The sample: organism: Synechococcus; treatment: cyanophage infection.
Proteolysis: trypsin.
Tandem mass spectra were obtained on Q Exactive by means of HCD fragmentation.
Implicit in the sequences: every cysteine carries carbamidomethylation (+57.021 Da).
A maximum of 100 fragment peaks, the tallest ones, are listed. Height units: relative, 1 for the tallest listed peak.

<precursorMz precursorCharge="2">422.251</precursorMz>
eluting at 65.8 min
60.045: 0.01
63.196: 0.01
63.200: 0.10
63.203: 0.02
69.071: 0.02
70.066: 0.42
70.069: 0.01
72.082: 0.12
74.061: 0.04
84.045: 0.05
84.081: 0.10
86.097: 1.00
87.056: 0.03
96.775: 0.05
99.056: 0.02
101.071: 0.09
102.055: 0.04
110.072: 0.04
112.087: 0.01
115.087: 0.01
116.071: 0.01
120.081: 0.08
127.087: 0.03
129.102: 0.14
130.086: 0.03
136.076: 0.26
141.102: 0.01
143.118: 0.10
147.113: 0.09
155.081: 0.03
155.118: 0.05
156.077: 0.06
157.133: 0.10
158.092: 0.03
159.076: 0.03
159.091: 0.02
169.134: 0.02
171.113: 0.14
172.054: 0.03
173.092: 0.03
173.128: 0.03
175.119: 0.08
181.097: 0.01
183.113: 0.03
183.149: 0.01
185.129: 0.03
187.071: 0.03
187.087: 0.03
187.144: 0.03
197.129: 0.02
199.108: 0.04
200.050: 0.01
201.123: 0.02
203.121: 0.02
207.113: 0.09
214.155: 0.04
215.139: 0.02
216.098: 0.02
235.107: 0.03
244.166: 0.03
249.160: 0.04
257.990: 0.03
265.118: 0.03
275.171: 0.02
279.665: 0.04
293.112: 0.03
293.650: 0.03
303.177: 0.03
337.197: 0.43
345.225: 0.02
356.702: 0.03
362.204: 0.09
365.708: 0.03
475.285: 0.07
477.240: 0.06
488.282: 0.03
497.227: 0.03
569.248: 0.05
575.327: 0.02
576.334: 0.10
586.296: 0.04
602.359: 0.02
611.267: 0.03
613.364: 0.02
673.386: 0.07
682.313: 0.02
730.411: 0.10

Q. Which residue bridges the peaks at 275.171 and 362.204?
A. Spacing 87.033 -> serine (S), residue mass 87.032.

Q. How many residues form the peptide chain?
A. The peptide is 8 residues long.

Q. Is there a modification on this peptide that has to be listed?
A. Negative.

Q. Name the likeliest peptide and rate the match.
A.
- LGPTISQK [firm, 99%]

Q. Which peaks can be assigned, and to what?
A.
y1 147.11
y2 275.17
y3 362.20
y4 475.29
y5 576.33
y6 673.39
y6(2+) 337.20
y7 730.41
y7(2+) 365.71
b2 171.11
y1-H2O 129.10
y1-NH3 130.09
y5-H2O(2+) 279.67
y7-H2O(2+) 356.70
a2 143.12
int(GP-CO) 127.09
int(GP) 155.08
int(IS-CO) 173.13
int(PT-H2O) 181.10
int(IS-H2O) 183.11
int(TI-CO) 187.14
int(TI-H2O) 197.13
int(PT) 199.11
int(IS) 201.12
int(TI) 215.14
int(SQ) 216.10
imm S 60.05
imm P 70.07
imm T 74.06
imm Q-NH3 84.05
imm K-NH3 84.08
imm L/I 86.10
imm Q 101.07

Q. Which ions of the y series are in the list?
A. y1, y2, y3, y4, y5, y6 and y7.

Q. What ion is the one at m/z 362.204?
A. m/z 362.204, ion y3, the last 3 residues (SQK), charge 1+.